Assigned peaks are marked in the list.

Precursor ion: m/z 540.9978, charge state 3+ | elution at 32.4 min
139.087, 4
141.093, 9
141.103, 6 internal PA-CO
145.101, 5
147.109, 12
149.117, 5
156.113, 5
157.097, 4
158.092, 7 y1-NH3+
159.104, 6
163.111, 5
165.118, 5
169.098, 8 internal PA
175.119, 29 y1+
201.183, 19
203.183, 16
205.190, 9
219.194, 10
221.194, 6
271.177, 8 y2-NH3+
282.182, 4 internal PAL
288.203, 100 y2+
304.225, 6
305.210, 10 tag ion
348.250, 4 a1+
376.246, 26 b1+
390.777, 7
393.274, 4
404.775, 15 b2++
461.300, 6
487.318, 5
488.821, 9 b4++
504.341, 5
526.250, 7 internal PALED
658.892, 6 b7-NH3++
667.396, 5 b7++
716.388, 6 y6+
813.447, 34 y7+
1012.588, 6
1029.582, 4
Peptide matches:
* [iTRAQ8plex]-AK[iTRAQ8plex]PALEDLR (very high)
Molecular formula: C58[13C]14H125N19[15N]2O20
Precursor error: -6.4 ppm
Share of listed intensity explained: 64%
Measured neutral mass: 1619.972 Da

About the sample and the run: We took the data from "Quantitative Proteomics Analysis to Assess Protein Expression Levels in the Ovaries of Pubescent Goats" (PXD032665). The sample was prepared from Capra hircus. Digestion was done with trypsin. Acquired on Q Exactive HF.